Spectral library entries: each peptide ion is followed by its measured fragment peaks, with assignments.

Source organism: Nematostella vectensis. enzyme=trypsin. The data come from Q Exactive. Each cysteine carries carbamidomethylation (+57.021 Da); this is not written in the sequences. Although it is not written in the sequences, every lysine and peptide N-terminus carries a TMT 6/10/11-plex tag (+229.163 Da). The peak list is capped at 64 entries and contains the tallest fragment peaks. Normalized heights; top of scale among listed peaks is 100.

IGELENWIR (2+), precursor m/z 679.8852
[102.05,9] imm. E
[110.07,13]
[112.09,5] imm. R-NH3
[115.09,4]
[116.07,3]
[120.08,4]
[136.08,7]
[156.11,4]
[158.09,8] y1-NH3
[158.14,2]
[159.09,56] imm. W
[171.11,2]
[175.12,73] y1
[176.16,11]
[188.16,9]
[230.17,79] tag ion
[248.18,3]
[271.18,10] y2-NH3
[273.13,4] int NW-CO
[284.10,2]
[288.20,6] y2
[301.13,5] int NW
[315.26,22] a1
[343.25,21] b1
[345.20,2]
[376.27,5]
[391.19,3]
[400.27,5] b2
[414.21,2] int NWI
[457.25,4] y3-NH3
[474.24,3]
[474.28,5] y3
[501.32,7] a3
[513.78,3]
[514.32,10]
[529.32,22] b3
[570.32,3]
[571.30,9] y4-NH3
[588.32,25] y4
[614.41,4] a4
[627.40,5]
[642.40,18] b4
[658.72,9]
[659.05,6]
[717.37,5] y5
[743.45,4] a5
[771.44,29] b5
[788.47,3]
[830.45,17] y6
[857.49,6] a6
[885.48,57] b6
[942.51,3]
[959.49,4] y7
[999.49,2] y8-NH3
[1016.51,43] y8
[1043.57,15] a7
[1055.58,2]
[1071.56,17] b7
[1129.59,15]
[1183.61,19]
[1200.63,38]
[1201.63,100]
[1315.76,2]
[1340.74,5]
Certainty: very strong, 99%

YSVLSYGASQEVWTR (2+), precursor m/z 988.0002
[101.07,6] imm. Q
[110.07,16]
[120.08,7]
[136.07,16] imm. Y
[138.05,8]
[140.05,22]
[158.13,6]
[159.09,8] imm. W
[164.05,5]
[168.06,7]
[175.12,23] y1
[176.16,17]
[183.15,6]
[188.16,12]
[211.14,5]
[230.17,100] tag ion
[248.18,15]
[266.08,5]
[307.10,6]
[317.20,10]
[325.11,5]
[355.19,5]
[365.23,10] a1
[369.21,5]
[376.27,27]
[393.23,16] b1
[452.27,7] a2
[473.32,6]
[480.26,30] b2
[539.33,6]
[551.33,7] a3
[561.31,8] y4
[579.33,13] b3
[593.34,14]
[675.38,10]
[684.47,10]
[692.41,19] b4
[767.42,16]
[779.44,8] b5
[782.94,7]
[894.46,20]
[923.63,9]
[935.01,11]
[979.50,7]
[1025.50,7]
[1033.50,6] y9
[1082.55,8]
[1084.66,7]
[1111.66,16]
[1182.65,6]
[1197.56,7]
[1283.59,9] y11
[1284.59,20]
[1294.80,10]
[1322.80,11]
[1383.66,6]
[1396.67,6] y12
[1450.86,5]
[1496.75,7]
[1565.87,26]
[1583.77,11]
[1746.83,6]
[1817.87,17]
[1900.99,7]
Certainty: very strong, 99%

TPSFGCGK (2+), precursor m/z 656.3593
[100.10,2]
[120.08,3] imm. F
[157.10,3] int PS-CO
[158.14,3]
[167.08,2] int PS-H2O
[175.16,1]
[176.16,32]
[185.09,5] int PS
[188.16,10]
[207.11,3] int SF-CO
[229.17,2]
[230.17,87] tag ion
[235.11,2] int SF
[259.20,5]
[287.19,20]
[297.17,1]
[303.22,40] a1
[313.21,2]
[314.15,2]
[331.22,68] b1
[376.27,8] y1
[384.24,2]
[393.23,2]
[433.30,16] y2
[487.31,2] a3
[492.22,1]
[515.30,6] b3
[549.21,1] int PSFGC
[559.78,1]
[577.79,1]
[593.32,10] y3
[624.24,1]
[640.29,2]
[650.35,26] y4
[662.37,4] b4
[719.39,3] b5
[752.34,2]
[797.41,17] y5
[806.35,1]
[823.37,7]
[824.37,16]
[851.42,2] a6
[866.43,1] y6-H2O
[879.42,3] b6
[884.45,15] y6
[894.43,1]
[936.44,2] b7
[954.45,4]
[963.49,3] y7-H2O
[981.50,100] y7
[997.45,2]
[1038.52,3]
[1064.53,1]
[1082.55,11]
[1106.54,3]
[1109.56,2]
[1110.55,5]
[1118.55,4]
[1135.57,1]
[1136.56,6]
[1153.58,23]
[1154.58,54]
[1267.67,15]
[1293.70,12]
Certainty: very strong, 99%